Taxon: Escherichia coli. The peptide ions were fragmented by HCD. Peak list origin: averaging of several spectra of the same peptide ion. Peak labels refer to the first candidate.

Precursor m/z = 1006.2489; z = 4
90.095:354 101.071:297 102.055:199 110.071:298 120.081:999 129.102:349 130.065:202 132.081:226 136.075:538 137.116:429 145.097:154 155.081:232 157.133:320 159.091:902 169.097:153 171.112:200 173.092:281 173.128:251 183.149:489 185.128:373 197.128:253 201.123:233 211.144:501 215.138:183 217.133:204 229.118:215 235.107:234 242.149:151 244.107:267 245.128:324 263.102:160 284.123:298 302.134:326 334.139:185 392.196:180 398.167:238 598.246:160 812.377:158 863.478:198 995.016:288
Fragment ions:
y18++: 995.016
b2 +TA: 173.092
b3 +E: 302.134
y1-H2O: 129.102
y2-NH3: 201.123
b2-H2O: 155.081
b3-H2O: 284.123
a2: 145.097
PGEN internal: 398.167
PGENAE internal: 598.246
imm(Q): 101.071
imm(E): 102.055
imm(F): 120.081
imm(Y): 136.075
imm(W): 159.091
Candidate peptides:
  TAEMLLGEQEN[+0.9840]VGWIDFVPGENAETLIEKYNAQLAK (possible)